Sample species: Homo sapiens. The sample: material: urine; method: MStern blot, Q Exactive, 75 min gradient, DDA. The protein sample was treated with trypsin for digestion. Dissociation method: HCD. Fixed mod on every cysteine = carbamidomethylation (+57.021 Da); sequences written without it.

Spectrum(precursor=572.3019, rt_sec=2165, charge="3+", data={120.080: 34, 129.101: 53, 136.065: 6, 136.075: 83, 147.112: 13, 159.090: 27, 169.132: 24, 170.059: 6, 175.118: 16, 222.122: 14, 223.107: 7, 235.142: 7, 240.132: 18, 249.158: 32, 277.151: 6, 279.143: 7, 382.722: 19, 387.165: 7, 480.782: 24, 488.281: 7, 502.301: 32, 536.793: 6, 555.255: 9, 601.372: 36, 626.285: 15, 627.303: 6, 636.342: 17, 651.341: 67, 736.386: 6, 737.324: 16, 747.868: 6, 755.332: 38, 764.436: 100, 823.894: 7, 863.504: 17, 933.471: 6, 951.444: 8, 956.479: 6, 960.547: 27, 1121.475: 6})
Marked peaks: 147.112 [y1], 502.301 [y4], 601.372 [y5], 764.436 [y6], 382.722 [y6^2+], 863.504 [y7], 960.547 [y8], 480.782 [y8^2+], 240.132 [b2], 555.255 [b4], 626.285 [b5], 755.332 [b6], 951.444 [b8], 129.101 [y1-H2O], 536.793 [y9-NH3^2+], 636.342 [y11-H2O^2+], 222.122 [b2-H2O], 223.107 [b2-NH3], 737.324 [b6-H2O], 387.165 [int(WEA)], 136.075 [Y immonium], 159.090 [W immonium]
Best hit: (pyro)-QKWEAEPVYVQRAK [very high]
Modified residues: cyclisation to pyroglutamate on the N-terminus | Calculated mass: 1713.8839 Da | Precursor error: +0.0 ppm | Share of listed intensity explained: 70% | From protein: Zinc-alpha-2-glycoprotein (AZGP1, P25311) | Order taken from the database: Q1-K2, W3-E4, Q11-A13